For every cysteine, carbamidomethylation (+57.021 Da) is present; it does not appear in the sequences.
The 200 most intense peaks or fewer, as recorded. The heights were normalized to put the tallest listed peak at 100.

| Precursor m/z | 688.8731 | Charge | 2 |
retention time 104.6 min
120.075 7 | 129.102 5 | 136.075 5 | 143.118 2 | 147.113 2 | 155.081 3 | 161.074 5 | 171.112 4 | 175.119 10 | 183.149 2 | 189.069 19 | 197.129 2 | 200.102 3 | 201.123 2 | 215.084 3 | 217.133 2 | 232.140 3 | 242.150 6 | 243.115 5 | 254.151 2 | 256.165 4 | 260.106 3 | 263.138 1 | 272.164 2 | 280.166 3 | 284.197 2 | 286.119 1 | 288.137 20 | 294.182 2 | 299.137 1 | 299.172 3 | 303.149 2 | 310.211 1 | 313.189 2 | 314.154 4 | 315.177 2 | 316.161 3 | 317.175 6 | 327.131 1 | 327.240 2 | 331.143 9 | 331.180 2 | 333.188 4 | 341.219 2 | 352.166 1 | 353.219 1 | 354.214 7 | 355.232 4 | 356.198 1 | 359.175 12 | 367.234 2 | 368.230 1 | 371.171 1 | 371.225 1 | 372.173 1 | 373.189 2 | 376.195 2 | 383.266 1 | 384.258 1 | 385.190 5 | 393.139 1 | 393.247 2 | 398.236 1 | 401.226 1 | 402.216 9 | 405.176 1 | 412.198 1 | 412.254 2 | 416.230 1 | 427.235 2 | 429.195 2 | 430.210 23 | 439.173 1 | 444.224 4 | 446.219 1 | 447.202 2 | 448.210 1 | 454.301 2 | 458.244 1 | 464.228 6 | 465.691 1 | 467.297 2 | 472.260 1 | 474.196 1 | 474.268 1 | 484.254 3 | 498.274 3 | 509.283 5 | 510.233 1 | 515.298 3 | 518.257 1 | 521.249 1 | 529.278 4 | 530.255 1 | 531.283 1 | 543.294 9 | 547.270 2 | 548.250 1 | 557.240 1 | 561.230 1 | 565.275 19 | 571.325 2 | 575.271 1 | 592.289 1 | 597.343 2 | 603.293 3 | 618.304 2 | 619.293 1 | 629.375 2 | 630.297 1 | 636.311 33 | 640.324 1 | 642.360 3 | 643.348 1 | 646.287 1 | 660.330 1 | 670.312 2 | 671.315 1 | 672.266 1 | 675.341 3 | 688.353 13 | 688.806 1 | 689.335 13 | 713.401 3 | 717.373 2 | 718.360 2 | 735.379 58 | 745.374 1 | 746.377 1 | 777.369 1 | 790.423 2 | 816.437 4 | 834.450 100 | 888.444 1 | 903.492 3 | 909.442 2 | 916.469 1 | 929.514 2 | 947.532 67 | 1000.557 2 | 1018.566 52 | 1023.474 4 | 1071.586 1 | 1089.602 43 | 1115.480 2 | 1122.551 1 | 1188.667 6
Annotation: 143.118 -> int. VA-CO | 161.074 -> a2 | 171.112 -> int. VA | 175.119 -> y1 | 189.069 -> b2 | 232.140 -> y2 | 242.150 -> int. VAA | 256.165 -> int. AAI | 284.197 -> int. AIV | 288.137 -> b3 | 315.177 -> y3-H2O | 316.161 -> y3-NH3 | 331.180 -> a4 | 333.188 -> y3 | 355.232 -> int. VAAI | 359.175 -> b4 | 371.225 -> int. VVAT | 373.189 -> int. MVAA | 383.266 -> int. AIVV | 402.216 -> a5 | 412.198 -> b5-H2O | 430.210 -> b5 | 446.219 -> y4-H2O | 447.202 -> y4-NH3 | 464.228 -> y4 | 474.268 -> y9^2+ | 515.298 -> a6 | 543.294 -> b6 | 547.270 -> y5-H2O | 548.250 -> y5-NH3 | 565.275 -> y5 | 618.304 -> y6-H2O | 619.293 -> y6-NH3 | 636.311 -> y6 | 642.360 -> b7 | 717.373 -> y7-H2O | 718.360 -> y7-NH3 | 735.379 -> y7 | 816.437 -> y8-H2O | 834.450 -> y8 | 929.514 -> y9-H2O | 947.532 -> y9 | 1000.557 -> y10-H2O | 1018.566 -> y10 | 1071.586 -> y11-H2O | 1089.602 -> y11 | 1188.667 -> y12
Potential peptides:
- GMVAAIVVATMTGR: 99%
Elemental formula: C58H105N17O17S2
Calculated monoisotopic mass: 1375.7316 Da
Neutral mass: 1375.732 Da
Order not shown by the fragments: G1-M2

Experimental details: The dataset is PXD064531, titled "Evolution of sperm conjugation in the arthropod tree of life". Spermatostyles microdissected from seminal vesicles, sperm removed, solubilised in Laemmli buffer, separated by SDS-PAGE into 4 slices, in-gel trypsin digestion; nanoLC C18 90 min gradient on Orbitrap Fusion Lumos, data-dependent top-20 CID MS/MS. Experimental condition: organism: Cuerna striata; material: spermatostyles (pooled from several males); extract: SDS-PAGE gel slice, in-gel tryptic digest; fraction: gel slice 2. Protease used: trypsin. MS instrument: Orbitrap Fusion Lumos.